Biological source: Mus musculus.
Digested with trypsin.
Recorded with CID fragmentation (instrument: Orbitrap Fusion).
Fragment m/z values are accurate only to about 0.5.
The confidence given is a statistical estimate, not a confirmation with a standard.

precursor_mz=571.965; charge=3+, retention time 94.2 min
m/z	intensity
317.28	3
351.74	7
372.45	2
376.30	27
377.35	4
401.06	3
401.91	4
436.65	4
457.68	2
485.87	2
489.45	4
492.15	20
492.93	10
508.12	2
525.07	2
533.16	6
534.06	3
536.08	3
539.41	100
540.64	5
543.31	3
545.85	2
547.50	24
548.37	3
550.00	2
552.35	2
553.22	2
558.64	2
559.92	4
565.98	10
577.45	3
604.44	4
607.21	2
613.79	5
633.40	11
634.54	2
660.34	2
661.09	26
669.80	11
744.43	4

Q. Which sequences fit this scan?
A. [+229.1629]-LTYHGLS[+79.9663]PC[+57.0215]K[+229.1629], probability 99%

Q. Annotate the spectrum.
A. precursor-H3PO4³⁺ (539.41), y1 (376.30), b9-H2O²⁺ (661.09), b7-H3PO4²⁺ (492.15), b9²⁺ (669.80), y3 (633.40), precursor-H2O³⁺ (565.98), y4-H3PO4²⁺ (351.74), b4 (744.43), y1 13C (377.35), y6²⁺ (485.87), y3 13C (634.54)

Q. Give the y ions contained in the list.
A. y1, y3 and y6.

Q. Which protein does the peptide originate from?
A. E3 ubiquitin-protein ligase RNF14 (Rnf14, Q9JI90), residues 343 to 352.